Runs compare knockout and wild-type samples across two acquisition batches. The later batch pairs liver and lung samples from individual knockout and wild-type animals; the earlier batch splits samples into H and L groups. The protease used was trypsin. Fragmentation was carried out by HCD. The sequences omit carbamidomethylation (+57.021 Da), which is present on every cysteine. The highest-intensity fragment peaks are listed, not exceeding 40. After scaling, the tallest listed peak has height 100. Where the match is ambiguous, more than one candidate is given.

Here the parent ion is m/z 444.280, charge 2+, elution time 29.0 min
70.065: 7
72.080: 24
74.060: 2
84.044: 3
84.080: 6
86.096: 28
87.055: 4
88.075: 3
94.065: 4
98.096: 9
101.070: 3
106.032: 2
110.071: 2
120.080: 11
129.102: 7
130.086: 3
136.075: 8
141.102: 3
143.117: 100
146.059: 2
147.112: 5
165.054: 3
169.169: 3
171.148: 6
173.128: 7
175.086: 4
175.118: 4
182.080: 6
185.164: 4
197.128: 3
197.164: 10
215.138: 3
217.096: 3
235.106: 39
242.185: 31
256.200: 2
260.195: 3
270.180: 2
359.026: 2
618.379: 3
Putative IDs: no reliable match
Neutral mass: 886.545 Da